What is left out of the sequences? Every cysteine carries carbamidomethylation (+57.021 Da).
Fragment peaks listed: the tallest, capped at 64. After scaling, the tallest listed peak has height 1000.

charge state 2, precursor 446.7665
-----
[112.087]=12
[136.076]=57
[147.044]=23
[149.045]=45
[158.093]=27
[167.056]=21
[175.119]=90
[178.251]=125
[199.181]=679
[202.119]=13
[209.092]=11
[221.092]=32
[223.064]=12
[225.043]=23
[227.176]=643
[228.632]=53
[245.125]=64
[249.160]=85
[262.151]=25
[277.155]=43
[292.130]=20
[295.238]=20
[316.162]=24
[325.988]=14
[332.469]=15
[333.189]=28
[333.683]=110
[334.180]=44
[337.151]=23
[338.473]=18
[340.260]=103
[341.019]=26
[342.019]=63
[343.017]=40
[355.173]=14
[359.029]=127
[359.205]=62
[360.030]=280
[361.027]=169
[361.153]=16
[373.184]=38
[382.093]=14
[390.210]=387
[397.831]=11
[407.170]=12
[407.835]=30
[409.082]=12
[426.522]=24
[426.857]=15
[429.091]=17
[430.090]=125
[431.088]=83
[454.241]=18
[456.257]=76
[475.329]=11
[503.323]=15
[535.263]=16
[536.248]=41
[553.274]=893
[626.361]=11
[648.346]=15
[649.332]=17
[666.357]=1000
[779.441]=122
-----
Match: LLIQYSR, probability 0.80; else LLIYQSR, probability 0.20
The order of two neighbouring residues is in doubt.
Assigned peaks for the leading candidate: {"112.087": "imm(R-NH3)", "136.076": "imm(Y)", "158.093": "y1-NH3", "175.119": "y1", "199.181": "a2", "227.176": "b2", "245.125": "y2-NH3", "262.151": "y2", "292.130": "QY internal", "333.683": "y5++", "340.260": "b3", "535.263": "y4-H2O", "536.248": "y4-NH3", "553.274": "y4", "648.346": "y5-H2O", "649.332": "y5-NH3", "666.357": "y5", "779.441": "y6"}

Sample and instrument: Sample source (organism): Homo sapiens. Peptides were generated by digestion with trypsin. Instrument used: Orbitrap Fusion Lumos. Fragmentation used: HCD.